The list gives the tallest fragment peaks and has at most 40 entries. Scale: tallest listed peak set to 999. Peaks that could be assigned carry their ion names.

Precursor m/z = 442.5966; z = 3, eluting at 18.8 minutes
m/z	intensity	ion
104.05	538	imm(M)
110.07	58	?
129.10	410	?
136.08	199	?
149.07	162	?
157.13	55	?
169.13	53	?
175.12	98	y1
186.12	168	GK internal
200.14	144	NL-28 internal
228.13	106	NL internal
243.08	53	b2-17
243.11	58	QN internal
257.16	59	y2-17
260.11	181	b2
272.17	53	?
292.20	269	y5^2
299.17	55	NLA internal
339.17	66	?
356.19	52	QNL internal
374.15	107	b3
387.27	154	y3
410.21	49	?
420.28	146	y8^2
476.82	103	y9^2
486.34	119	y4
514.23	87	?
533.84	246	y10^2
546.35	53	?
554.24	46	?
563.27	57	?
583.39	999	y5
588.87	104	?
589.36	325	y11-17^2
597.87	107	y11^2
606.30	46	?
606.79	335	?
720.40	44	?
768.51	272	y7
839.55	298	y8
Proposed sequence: MQNLAGKPVIVR
ID confidence: 99%
Explained intensity: 71%
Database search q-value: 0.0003
From protein: 3-deoxy-manno-octulosonate cytidylyltransferase (kdsB, F0RIQ1)
Protein positions: 21-32

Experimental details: Species listed for the study: Cellulophaga lytica and Pseudosulfitobacter pseudonitzschiae. Experimental condition: material: cells from agar colonies; medium: RMAR agar (1.2% agar). Peptides were produced with trypsin as the protease. Mass spectrometer: Orbitrap Exploris 480. Fragmentation method: HCD.